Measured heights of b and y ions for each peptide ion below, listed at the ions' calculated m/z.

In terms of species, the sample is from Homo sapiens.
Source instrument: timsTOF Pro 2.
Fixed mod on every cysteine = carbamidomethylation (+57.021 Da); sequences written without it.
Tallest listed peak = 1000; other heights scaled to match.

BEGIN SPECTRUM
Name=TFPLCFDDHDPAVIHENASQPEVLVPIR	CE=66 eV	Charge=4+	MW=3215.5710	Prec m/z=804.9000
"m/e","height","label"
"385.256","1000","y(3)"
"484.324","791","y(4)"
"597.408","343","y(5)"
"696.477","657","y(6)"
"825.519","836","y(7)"
"881.386","776","b(7)"
"922.572","896","y(8)"
"1040.465","463","b(18)^2"
"1248.499","343","b(10)"
"1451.785","880","y(13)"
END SPECTRUM

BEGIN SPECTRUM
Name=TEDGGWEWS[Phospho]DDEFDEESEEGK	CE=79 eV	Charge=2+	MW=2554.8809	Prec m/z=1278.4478
"m/e","height","label"
"204.134","358","y(2)"
"231.098","449","b(2)"
"333.177","955","y(3)"
"346.124","523","b(3)"
"403.146","199","b(4)"
"460.167","307","b(5)"
"462.219","693","y(4)"
"549.251","1000","y(5)"
"646.247","335","b(6)"
"678.294","903","y(6)"
"775.289","591","b(7)"
"807.337","636","y(7)"
"922.364","449","y(8)"
"961.369","455","b(8)"
"1069.432","517","y(9)"
"1198.475","358","y(10)"
"1243.394","131","b(10)"
"1313.502","170","y(11)"
"1358.421","51","b(11)"
"1428.529","216","y(12)"
"1487.464","250","b(12)"
"1595.527","273","y(13)"
"1749.559","125","b(14)"
"1781.606","278","y(14)"
"1878.601","119","b(15)"
"1910.649","205","y(15)"
END SPECTRUM

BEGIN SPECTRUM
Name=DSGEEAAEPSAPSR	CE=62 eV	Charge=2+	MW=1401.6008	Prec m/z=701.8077
"m/e","height","label"
"203.066","90","b(2)"
"260.088","81","b(3)"
"262.151","91","y(2)"
"359.204","384","y(3)"
"389.130","129","b(4)"
"430.241","57","y(4)"
"517.273","104","y(5)"
"518.173","39","b(5)"
"589.210","129","b(6)"
"614.326","984","y(6)"
"660.247","91","b(7)"
"743.368","310","y(7)"
"789.290","52","b(8)"
"814.405","254","y(8)"
"885.442","1000","y(9)"
"1014.485","362","y(10)"
"1044.412","72","b(11)"
"1143.528","66","y(11)"
"1200.549","54","y(12)"
END SPECTRUM